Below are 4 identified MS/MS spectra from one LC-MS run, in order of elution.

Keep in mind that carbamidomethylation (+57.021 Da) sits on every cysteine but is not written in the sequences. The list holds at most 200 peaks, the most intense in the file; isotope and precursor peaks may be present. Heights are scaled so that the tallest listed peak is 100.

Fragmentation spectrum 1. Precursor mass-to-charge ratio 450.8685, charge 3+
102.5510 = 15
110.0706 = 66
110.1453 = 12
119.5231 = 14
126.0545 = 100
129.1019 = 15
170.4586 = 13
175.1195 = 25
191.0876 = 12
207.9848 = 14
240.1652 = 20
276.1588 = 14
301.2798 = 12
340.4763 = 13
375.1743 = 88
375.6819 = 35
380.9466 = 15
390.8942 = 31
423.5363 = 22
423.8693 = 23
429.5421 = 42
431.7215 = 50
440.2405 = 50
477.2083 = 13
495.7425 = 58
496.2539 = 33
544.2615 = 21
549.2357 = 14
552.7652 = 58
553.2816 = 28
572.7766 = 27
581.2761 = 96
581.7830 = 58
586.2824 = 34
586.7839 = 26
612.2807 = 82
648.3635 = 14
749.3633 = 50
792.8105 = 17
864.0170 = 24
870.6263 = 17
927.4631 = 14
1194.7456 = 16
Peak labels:
175.1195  y1
440.2405  y3
612.2807  y5
375.1743  y6(2+)
431.7215  y7(2+)
495.7425  y9(2+)
552.7652  y10(2+)
581.2761  y11(2+)
544.2615  y10-NH3(2+)
572.7766  y11-NH3(2+)
110.0706  imm. H
581.7830  y11(2+) 13C
Proposed sequence: (ac)-M(ox)GNGALHGDHQR (confidence 0.99)
Calculated mass: 1349.5895 Da; Explained intensity: 48%; Source protein: Complement C1q tumor necrosis factor-related protein 3 (C1QTNF3, Q9BXJ4); Residues: 222-233; Organism: Homo sapiens; Precursor neutral mass: 1349.584 Da; Order taken from the database: G4-A5, G8-D9, H10-Q11

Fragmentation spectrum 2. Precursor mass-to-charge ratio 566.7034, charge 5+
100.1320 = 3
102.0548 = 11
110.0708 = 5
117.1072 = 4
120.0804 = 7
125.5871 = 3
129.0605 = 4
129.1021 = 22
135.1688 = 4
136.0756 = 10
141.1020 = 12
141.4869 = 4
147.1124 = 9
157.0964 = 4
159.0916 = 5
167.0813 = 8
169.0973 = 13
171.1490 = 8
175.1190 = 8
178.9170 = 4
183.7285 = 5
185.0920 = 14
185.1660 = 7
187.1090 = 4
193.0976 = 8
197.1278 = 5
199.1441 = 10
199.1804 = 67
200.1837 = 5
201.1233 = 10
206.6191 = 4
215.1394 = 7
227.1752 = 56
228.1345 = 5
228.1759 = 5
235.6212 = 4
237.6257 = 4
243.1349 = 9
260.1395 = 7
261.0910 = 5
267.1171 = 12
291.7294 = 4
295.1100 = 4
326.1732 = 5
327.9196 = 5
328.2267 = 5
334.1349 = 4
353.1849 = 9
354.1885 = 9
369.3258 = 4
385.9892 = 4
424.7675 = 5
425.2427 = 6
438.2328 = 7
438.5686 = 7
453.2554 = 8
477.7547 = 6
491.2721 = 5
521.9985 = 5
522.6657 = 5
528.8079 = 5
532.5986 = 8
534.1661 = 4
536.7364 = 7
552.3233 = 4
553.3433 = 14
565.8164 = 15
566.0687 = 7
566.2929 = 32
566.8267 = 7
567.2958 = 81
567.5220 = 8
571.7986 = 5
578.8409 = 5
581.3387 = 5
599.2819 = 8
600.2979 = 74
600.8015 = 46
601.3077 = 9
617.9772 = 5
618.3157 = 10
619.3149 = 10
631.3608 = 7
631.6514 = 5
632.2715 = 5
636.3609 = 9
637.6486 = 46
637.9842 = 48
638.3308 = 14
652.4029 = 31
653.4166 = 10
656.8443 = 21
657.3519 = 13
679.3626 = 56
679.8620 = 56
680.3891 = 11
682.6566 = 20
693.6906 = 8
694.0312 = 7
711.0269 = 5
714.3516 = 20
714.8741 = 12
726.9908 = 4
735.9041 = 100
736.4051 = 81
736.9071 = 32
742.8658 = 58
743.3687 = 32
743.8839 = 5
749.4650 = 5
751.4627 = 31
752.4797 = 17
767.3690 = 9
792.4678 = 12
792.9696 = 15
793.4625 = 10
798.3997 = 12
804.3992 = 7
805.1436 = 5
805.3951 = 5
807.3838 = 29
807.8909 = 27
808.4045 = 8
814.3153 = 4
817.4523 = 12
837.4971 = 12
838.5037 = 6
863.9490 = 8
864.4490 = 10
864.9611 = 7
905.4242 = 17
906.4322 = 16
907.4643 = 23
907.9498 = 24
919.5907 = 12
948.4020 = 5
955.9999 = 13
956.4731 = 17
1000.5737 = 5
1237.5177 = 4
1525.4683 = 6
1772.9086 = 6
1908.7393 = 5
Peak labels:
175.1190  y1
631.3608  y5
477.7547  y7(2+)
571.7986  y9(2+)
600.2979  y10(2+)
656.8443  y11(2+)
438.2328  y11(3+)
714.3516  y12(2+)
742.8658  y13(2+)
807.3838  y14(2+)
637.6486  y17(3+)
693.6906  y19(3+)
199.1441  b2
652.4029  b6
751.4627  b7
424.7675  b8(2+)
552.3233  b11(2+)
171.1490  a2
326.1732  internal-PLD
353.1849  internal-PAPS
425.2427  internal-PLDV
102.0548  imm. E
110.0708  imm. H
159.0916  imm. W
438.5686  y11(3+) 13C
600.8015  y10(2+) 13C
601.3077  y10(2+) 13C2
637.9842  y17(3+) 13C
657.3519  y11(2+) 13C
694.0312  y19(3+) 13C
743.3687  y13(2+) 13C
807.8909  y14(2+) 13C
Proposed sequence: VVKPLDVPAPSLEGDLGSTHWKEQAR (confidence 0.99)
Calculated mass: 2828.4821 Da; Explained intensity: 30%; Source protein: Synemin (SYNM, O15061); Residues: 887-912; Organism: Homo sapiens; Precursor neutral mass: 2828.481 Da; Order taken from the database: K3-D6, P10-S11, S18-T19, H20-W21, K22-A25

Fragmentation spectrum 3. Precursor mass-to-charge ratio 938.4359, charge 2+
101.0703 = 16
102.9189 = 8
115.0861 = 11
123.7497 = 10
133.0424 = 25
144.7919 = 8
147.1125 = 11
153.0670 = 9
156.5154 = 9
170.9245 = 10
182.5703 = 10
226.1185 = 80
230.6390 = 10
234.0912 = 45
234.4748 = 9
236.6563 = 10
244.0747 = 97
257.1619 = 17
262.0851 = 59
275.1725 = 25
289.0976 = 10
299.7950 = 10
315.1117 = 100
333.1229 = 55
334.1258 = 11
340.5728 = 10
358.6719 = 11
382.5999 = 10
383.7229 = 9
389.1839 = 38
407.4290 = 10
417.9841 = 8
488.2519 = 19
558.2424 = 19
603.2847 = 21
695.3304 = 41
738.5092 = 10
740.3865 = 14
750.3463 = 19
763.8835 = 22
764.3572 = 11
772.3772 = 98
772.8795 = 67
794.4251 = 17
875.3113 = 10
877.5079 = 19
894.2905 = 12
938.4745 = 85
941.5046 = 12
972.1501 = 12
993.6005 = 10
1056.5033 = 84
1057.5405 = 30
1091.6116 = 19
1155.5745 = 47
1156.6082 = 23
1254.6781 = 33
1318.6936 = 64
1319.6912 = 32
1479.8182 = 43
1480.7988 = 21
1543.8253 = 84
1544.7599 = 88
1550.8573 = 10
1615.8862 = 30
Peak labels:
147.1125  y1
275.1725  y2
695.3304  y6
1056.5033  y9
1155.5745  y10
772.3772  y13(2+)
262.0851  b2
333.1229  b3
558.2424  b5
257.1619  y2-H2O
244.0747  b2-H2O
315.1117  b3-H2O
133.0424  a1
234.0912  a2
226.1185  internal-PQ
389.1839  internal-PQY
488.2519  internal-PQYV
750.3463  internal-PQYVDF
101.0703  imm. Q
334.1258  b3 13C
772.8795  y13(2+) 13C
Proposed sequence: CTAPQYVDFVM(ox)SSVQK (confidence 0.99)
Calculated mass: 1874.8543 Da; Explained intensity: 52%; Source protein: MOB kinase activator 2 (MOB2, Q70IA6); Residues: 105-120; Organism: Homo sapiens; Precursor neutral mass: 1874.857 Da; Order taken from the database: C1-T2, P4-Q5, D8-V10, M11-V14

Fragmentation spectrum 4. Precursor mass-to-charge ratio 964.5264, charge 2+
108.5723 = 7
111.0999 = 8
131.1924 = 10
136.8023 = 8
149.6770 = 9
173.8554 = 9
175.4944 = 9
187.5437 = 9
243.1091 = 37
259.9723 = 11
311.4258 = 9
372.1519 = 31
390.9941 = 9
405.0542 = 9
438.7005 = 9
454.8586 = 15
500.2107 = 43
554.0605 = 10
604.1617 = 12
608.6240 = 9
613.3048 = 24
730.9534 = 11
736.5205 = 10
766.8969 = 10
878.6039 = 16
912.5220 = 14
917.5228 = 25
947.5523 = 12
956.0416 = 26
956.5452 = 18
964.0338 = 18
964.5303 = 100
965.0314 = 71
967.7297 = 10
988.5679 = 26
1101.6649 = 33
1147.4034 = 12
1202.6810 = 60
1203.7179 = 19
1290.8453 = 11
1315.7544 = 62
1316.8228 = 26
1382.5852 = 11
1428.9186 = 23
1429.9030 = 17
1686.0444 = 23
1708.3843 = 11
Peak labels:
917.5228  y8
1202.6810  y11
1315.7544  y12
243.1091  b2
372.1519  b3
500.2107  b4
613.3048  b5
964.5303  precursor(2+)
965.0314  precursor(2+) 13C
Proposed sequence: NQEQLLTLASILREDGK (confidence 0.90)
Calculated mass: 1927.0375 Da; Explained intensity: 46%; Source protein: Heme-binding protein 2 (HEBP2, Q9Y5Z4); Residues: 151-167; Organism: Homo sapiens; Precursor neutral mass: 1927.038 Da; Order taken from the database: N1-Q2, T7-A9, S10-K17

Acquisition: Sample: Homo sapiens. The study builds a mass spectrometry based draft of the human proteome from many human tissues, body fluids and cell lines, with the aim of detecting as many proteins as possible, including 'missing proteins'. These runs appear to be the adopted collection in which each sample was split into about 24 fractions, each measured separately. Enzymatic digestion was performed using trypsin. Fragmented using HCD.